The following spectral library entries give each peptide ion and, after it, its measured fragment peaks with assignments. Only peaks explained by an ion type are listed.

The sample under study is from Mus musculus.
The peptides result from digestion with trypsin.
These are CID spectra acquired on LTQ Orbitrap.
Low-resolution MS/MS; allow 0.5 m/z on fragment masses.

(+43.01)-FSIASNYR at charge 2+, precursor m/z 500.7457
[
[163.09, 38] "a1"
[175.14, 41] "y1"
[191.00, 80] "b1"
[338.27, 320] "y2"
[373.23, 133] "b3-H2O"
[391.04, 135] "b3"
[452.38, 157] "y3"
[462.10, 515] "b4"
[491.69, 1000] "prec-H2O++"
[539.24, 654] "y4"
[549.17, 187] "b5"
[593.33, 32] "y5-NH3"
[610.36, 708] "y5"
[723.42, 124] "y6"
[793.29, 52] "y7-NH3"
[810.42, 110] "y7"
[826.23, 36] "b7"
]
Confidence: 90%